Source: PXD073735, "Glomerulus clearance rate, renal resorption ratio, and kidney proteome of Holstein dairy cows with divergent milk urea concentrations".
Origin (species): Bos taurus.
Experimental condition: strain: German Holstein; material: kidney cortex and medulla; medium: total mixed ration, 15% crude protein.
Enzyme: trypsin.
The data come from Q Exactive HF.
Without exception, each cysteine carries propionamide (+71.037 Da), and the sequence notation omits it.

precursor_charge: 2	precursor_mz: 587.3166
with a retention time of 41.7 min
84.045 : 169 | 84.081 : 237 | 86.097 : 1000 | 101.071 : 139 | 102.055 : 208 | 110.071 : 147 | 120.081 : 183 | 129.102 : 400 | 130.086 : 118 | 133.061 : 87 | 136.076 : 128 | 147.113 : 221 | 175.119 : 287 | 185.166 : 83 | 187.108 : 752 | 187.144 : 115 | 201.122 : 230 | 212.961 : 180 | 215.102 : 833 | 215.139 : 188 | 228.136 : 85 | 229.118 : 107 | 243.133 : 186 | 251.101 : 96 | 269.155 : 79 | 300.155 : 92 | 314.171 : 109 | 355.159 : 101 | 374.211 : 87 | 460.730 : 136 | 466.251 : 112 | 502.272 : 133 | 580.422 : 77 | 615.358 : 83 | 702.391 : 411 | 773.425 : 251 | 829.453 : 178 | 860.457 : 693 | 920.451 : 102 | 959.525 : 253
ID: DVVSASLQQAR
Probability: 0.99
Could also be: none
Mods: none; Mass error: +3.1 ppm; Intensity explained: 60%; Cleavages seen: 8 of 10; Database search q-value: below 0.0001; Protein's organism: Bos taurus; Order not fixed by the main ion series: D1-V2, Q9-A10
Peak identities: [(175.119, "y1"), (374.211, "y3"), (502.272, "y4"), (615.358, "y5"), (702.391, "y6"), (773.425, "y7"), (860.457, "y8"), (959.525, "y9"), (215.102, "b2"), (314.171, "b3"), (187.108, "a2"), (201.122, "internal SL"), (84.045, "imm Q-17"), (86.097, "imm L/I"), (101.071, "imm Q")]